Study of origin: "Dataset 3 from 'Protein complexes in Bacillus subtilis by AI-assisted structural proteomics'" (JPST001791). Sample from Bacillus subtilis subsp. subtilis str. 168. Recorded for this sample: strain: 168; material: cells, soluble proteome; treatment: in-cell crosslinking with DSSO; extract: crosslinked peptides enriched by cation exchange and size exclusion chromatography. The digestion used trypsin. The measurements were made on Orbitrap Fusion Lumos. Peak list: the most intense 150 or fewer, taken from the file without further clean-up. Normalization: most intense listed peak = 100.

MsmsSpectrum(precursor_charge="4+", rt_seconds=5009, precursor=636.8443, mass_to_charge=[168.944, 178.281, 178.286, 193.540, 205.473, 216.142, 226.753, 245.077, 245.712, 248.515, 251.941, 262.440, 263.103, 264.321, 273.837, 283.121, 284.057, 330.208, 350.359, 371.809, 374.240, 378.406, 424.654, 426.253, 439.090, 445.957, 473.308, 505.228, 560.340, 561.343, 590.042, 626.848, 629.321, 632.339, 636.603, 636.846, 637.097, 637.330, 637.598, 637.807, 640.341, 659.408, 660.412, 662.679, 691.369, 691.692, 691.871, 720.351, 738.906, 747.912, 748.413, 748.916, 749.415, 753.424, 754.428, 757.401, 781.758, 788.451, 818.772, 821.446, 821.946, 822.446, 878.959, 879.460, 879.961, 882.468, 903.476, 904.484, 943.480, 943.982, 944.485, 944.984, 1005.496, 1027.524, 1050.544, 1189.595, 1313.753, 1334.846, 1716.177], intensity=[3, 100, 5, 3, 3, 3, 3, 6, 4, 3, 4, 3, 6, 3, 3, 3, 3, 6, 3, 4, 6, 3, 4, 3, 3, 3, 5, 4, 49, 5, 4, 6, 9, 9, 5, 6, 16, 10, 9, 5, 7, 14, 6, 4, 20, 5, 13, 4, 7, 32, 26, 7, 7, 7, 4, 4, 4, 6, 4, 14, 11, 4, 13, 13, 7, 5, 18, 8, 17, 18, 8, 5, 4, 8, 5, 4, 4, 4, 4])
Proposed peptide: KQGAPSAIEKLEELFDEVSVVQK [0.99]
Mods: none; Chemical formula: C113H186N28O38; Calculated mass: 2543.3483 Da; Explained intensity: 65%; Backbone bonds with an ion: 13 of 22; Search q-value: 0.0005; Protein: Uncharacterized protein YbxB (ybxB, P37872); Residues: 167-189; Measured neutral mass: 2543.348 Da; Order not shown by the fragments: K1-A7, K10-E12, Q22-K23
Explained peaks: 560.340 (y_5) | 747.912 (b_14^2) | 748.413 (b_14^2 M+1) | 691.369 (b_13^2) | 943.982 (b_17^2 M+1) | 903.476 (y_8) | 943.480 (b_17^2) | 637.097 (parent^4 M+1) | 821.446 (b_15^2) | 659.408 (y_6) | 878.959 (b_16^2) | 879.460 (b_16^2 M+1) | 691.871 (b_13^2 M+1) | 821.946 (b_15^2 M+1) | 632.339 (parent-H2O^4) | 629.321 (b_17^3) | 1027.524 (b_19-H2O^2) | 904.484 (y_8 M+1) | 944.485 (b_17^2 M+2) | 879.961 (b_16^2 M+2) | 640.341 (b_7) | 749.415 (b_14^2 M+3) | 753.424 (b_8) | 738.906 (b_14-H2O^2) | 748.916 (b_14^2 M+2) | 626.848 (b_12^2) | 636.846 (parent^4) | 660.412 (y_6 M+1) | 263.103 (internal FD) | 245.077 (internal DE) | 788.451 (y_7) | 330.208 (y_6^2) | 374.240 (y_3) | 473.308 (y_4) | 944.984 (b_17^2 M+3) | 1050.544 (y_9) | 561.343 (y_5 M+1) | 882.468 (b_9) | 505.228 (internal ELFD) | 757.401 (b_21^3) | 822.446 (b_15^2 M+2) | 754.428 (b_8 M+1)